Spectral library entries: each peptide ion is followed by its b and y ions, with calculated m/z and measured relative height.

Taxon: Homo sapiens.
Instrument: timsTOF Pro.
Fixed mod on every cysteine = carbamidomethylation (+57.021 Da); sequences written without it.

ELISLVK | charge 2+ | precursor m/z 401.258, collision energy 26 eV
246.181 51 = y2+ | 359.265 42 = y3+ | 446.297 100 = y4+
559.381 82 = y5+ | 672.465 47 = y6+

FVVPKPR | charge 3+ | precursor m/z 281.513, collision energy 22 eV
272.172 100 = y2+ | 334.710 98 = b6++ | 400.267 34 = y3+
497.319 44 = y4+ | 596.388 50 = y5+

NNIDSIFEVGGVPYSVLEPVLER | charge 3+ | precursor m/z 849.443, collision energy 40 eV
304.162 74 = y2+ | 428.250 85 = y7++ | 544.236 40 = b5+
613.367 100 = y5+ | 657.320 49 = b6+ | 700.893 18 = y12++
742.409 86 = y6+ | 804.389 9 = b7+ | 807.448 60 = y15++
855.493 38 = y7+ | 933.431 8 = b8+ | 1032.500 54 = b9+
1301.710 38 = y11+

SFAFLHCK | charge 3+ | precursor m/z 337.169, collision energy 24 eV
307.143 39 = y2+ | 388.200 48 = y6++ | 444.202 34 = y3+
557.286 100 = y4+ | 704.355 38 = y5+